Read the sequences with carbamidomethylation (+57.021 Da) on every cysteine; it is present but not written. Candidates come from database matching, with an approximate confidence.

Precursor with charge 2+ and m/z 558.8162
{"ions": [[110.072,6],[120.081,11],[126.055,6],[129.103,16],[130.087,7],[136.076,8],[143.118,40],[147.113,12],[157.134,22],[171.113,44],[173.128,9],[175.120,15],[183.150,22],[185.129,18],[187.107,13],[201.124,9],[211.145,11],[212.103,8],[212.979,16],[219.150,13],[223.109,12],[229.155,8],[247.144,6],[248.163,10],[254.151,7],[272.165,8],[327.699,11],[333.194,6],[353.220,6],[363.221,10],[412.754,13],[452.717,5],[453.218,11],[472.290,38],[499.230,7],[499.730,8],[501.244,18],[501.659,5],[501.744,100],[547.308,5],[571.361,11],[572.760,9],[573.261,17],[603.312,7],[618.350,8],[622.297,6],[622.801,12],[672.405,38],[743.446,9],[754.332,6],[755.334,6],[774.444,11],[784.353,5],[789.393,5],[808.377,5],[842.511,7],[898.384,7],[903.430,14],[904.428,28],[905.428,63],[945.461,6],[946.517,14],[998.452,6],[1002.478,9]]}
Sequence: AVATGVATEIGK
Est. probability: 80%
Marked peaks: 129.103 [y(1)-H2O], 130.087 [y(1)-NH3], 143.118 [a(2)], 147.113 [y(1)], 171.113 [b(2)], 187.107 [y(2)-NH3], 547.308 [y(5)], 618.350 [y(6)], 774.444 [y(8)], 946.517 [y(10)]

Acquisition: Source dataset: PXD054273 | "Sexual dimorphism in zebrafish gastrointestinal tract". The sample originates from Danio rerio. Recorded for this sample: material: gastrointestinal tract. Digestion protease: trypsin. Fragmentation by HCD; spectra measured on Q Exactive HF.